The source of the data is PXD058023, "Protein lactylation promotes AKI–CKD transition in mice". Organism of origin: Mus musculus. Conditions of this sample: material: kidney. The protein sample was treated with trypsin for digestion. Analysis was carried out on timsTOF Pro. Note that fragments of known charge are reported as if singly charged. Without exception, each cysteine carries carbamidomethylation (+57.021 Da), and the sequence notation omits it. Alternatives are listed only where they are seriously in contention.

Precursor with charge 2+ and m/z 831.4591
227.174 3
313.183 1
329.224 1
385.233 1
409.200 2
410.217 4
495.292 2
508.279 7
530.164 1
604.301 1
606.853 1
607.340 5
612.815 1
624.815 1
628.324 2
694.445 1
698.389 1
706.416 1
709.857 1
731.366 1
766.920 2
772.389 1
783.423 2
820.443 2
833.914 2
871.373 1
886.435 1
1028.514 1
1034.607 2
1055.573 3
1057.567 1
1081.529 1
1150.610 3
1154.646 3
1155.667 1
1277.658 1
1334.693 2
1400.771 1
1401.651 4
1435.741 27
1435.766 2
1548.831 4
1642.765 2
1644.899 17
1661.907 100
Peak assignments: y3 = 409.200; y4 = 508.279; y5 = 607.340; y6 = 706.416; y7 = 820.443; y8 = 1034.607; y11 = 1277.658; y12 = 1334.693; y13 = 1435.741; y14 = 1548.831; b2 = 227.174; b7 = 628.324; b10 = 1055.573; b11 = 1154.646; b13 = 1400.771; y13-NH3^2 = 709.857; b6-H2O = 495.292; prec = 1661.907
ID: ILTGGADK(hib)NVVVFDK
Reliability: very likely, 90%
Modifications: hydroxyisobutyrylation on K8; Elemental formula: C75H124N18O24; Calculated monoisotopic mass: 1660.9036 Da; Error: +0.0 ppm; Share of listed intensity explained: 74%; Observed mass: 1660.904 Da